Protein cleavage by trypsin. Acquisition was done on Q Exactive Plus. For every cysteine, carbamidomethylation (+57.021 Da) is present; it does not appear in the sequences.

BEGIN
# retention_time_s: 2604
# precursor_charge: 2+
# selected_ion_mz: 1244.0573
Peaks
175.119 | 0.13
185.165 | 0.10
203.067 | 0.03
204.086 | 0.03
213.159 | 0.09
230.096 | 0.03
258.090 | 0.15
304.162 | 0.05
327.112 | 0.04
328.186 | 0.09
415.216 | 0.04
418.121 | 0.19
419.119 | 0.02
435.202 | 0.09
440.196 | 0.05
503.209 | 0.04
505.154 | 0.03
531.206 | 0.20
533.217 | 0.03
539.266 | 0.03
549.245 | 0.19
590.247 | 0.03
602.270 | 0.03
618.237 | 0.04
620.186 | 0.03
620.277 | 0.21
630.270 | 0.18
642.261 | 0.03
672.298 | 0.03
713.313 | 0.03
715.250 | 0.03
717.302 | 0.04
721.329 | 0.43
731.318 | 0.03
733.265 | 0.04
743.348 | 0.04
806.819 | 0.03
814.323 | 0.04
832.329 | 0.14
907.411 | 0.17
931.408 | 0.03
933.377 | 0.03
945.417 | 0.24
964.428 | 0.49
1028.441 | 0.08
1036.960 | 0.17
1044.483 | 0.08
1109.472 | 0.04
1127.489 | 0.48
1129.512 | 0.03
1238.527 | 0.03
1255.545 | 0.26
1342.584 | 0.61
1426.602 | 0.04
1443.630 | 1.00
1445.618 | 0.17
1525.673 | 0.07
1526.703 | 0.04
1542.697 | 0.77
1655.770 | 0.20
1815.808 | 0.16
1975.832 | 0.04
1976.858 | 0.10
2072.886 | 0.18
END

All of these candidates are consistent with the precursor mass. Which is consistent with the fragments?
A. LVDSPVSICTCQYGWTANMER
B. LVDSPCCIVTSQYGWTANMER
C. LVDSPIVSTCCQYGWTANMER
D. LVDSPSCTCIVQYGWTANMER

The answer is LVDSPCCIVTSQYGWTANMER, option B. Matched b and y ions by option: 16 for A, 25 for B, 16 for C and 16 for D.

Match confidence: 0.99
Peaks accounted for: y1 at 175.12, y2 at 304.16, y3 at 435.20, y4 at 549.25, y5 at 620.28, y6 at 721.33, y7 at 907.41, y8 at 964.43, y9 at 1127.49, y10 at 1255.55, y11 at 1342.58, y12 at 1443.63, y13 at 1542.70, y14 at 1655.77, y15 at 1815.81, y16 at 1975.83, y17 at 2072.89, y17 2+ at 1036.96, b2 at 213.16, b3 at 328.19, b4 at 415.22, b6 at 672.30, b7 at 832.33, b8 at 945.42, b9 at 1044.48, y5-H2O at 602.27, y9-H2O at 1109.47, y10-NH3 at 1238.53, y12-NH3 at 1426.60, y12-H2O 2+ at 713.31, y13-NH3 at 1525.67, y17-NH3 2+ at 1028.44, b7-H2O at 814.32, a2 at 185.17, DS internal at 203.07, PC-CO internal at 230.10, PC internal at 258.09, PCC internal at 418.12, SPCC internal at 505.15, PCCI internal at 531.21, CCIV internal at 533.22, PCCIV internal at 630.27, PCCIVT internal at 731.32